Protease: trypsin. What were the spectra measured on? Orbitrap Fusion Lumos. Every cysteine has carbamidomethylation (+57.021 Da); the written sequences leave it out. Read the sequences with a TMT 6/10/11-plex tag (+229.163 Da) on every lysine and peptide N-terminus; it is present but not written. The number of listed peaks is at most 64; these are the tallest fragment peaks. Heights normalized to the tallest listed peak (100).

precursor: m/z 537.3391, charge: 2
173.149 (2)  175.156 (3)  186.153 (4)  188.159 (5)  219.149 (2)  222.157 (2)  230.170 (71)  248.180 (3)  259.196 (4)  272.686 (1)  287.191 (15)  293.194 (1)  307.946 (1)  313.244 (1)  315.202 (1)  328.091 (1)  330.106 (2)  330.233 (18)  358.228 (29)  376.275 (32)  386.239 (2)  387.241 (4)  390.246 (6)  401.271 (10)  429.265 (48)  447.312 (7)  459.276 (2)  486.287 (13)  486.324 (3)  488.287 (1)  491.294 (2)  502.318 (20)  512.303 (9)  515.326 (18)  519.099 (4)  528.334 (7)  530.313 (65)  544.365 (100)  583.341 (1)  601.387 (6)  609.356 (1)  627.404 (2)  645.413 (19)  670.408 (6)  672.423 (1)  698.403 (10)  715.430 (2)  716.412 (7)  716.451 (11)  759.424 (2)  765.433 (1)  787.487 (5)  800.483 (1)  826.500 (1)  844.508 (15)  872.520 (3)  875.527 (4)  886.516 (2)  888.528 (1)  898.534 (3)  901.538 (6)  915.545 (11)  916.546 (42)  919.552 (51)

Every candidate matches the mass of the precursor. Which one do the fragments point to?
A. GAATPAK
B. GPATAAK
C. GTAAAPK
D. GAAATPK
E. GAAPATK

A fits best.

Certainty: firm, 99%
Ions assigned:
544.365 y3
230.170 cleaved tag
530.313 b4
429.265 b3
376.275 y1
358.228 b2
502.318 a4
645.413 y4
330.233 a2
287.191 b1
716.451 y5
401.271 a3
698.403 b6
512.303 b4-H2O
528.334 p-H2O 2+
447.312 y2
670.408 a6
787.487 y6
259.196 a1
627.404 y4-H2O
609.356 b5-H2O